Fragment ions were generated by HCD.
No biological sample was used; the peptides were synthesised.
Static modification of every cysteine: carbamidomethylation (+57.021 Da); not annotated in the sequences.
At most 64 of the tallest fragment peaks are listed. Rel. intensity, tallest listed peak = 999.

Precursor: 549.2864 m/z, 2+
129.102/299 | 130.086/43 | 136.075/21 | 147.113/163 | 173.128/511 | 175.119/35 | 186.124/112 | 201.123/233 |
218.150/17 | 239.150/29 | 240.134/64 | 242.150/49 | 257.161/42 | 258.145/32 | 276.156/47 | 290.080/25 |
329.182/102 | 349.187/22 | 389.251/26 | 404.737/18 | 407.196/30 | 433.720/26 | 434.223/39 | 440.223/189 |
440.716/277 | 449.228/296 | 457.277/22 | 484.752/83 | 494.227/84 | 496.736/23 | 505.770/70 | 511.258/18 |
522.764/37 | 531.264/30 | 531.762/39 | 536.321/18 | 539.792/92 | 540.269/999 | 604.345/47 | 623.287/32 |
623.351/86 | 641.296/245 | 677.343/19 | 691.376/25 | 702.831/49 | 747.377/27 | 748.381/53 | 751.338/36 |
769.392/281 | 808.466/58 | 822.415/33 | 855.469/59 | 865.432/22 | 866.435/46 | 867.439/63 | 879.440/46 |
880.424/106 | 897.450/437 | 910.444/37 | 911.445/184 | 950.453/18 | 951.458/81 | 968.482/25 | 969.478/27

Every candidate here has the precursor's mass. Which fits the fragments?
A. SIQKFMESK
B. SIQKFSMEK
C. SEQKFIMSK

Candidate B. Matches among the b and y ions: 12 for A, 16 for B and 3 for C.

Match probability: 99%
Annotated peaks:
m/z 129.102: y1-18
m/z 130.086: y1-17
m/z 147.113: y1
m/z 173.128: a2
m/z 201.123: b2
m/z 242.150: int(IQ)
m/z 257.161: int(QK)
m/z 258.145: y2-18
m/z 276.156: y2
m/z 329.182: b3
m/z 407.196: y3
m/z 440.223: y7-18^2
m/z 440.716: y7-17^2
m/z 449.228: y7^2
m/z 457.277: b4
m/z 494.227: y4
m/z 505.770: y8^2
m/z 604.345: b5
m/z 623.287: y5-18
m/z 641.296: y5
m/z 691.376: b6
m/z 769.392: y6
m/z 822.415: b7
m/z 879.440: y7-18
m/z 880.424: y7-17
m/z 897.450: y7
m/z 951.458: b8
Likely co-fragmented peptide: ECGKSFTLR, 2+, precursor 549.27. Ions: y1 175.119, b2 290.080, y3 389.251, y4 536.321, y5 623.351, y7 808.466